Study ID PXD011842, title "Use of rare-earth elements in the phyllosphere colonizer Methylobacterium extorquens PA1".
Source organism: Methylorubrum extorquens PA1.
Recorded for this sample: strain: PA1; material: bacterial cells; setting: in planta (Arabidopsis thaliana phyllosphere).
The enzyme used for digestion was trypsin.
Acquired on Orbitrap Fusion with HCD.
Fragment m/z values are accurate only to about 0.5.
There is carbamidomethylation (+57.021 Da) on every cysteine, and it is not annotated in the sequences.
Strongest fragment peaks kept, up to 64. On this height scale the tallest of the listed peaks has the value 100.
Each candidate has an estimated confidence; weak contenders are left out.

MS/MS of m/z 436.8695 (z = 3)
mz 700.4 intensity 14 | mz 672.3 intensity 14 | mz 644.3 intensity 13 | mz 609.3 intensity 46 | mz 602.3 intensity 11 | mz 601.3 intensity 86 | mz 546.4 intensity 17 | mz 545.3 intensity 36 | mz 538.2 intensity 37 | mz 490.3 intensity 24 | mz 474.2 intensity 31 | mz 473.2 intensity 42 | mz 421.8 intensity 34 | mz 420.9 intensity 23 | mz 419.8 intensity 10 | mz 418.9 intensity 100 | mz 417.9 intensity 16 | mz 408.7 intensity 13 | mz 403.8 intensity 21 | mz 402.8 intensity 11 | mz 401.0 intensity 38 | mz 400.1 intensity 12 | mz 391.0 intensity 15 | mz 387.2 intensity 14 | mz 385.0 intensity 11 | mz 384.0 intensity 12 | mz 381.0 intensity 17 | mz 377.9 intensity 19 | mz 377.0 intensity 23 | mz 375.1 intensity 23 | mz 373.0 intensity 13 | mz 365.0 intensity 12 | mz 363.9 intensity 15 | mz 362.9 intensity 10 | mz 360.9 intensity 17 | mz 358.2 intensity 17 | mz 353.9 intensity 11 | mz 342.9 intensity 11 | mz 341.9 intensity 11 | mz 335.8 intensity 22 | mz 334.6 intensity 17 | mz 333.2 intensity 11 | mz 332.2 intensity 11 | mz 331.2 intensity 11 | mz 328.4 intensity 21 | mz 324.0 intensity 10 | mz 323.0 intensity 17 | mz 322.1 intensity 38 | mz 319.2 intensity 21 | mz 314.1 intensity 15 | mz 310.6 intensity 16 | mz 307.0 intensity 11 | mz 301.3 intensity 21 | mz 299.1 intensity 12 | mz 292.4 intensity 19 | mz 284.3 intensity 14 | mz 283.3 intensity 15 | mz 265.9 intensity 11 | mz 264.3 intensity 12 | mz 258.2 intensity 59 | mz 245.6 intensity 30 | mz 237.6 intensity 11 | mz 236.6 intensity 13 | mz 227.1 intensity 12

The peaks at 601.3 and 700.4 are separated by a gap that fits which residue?
That is a gap of 99.1, so it matches valine (V) (residue mass 99.1).

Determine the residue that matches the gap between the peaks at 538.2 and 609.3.
The peaks are 71.1 apart, matching alanine (A) with residue mass 71.0.

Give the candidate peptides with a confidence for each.
SRNDQVATDM(+15.99)R
Match confidence: probable

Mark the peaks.
y2 = 322.1; y4 = 538.2; y5 = 609.3; y7^2+ = 418.9; b3 = 358.2; b4 = 473.2; b5 = 601.3; b5^2+ = 301.3; b6 = 700.4; b5 isotope = 602.3

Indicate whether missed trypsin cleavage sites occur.
1, namely after R2.

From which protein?
Argininosuccinate lyase (argH, A9W714), residues 109 to 119.

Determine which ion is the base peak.
m/z 418.9, ion y7^2+, the last 7 residues (QVATDMR), charge 2+.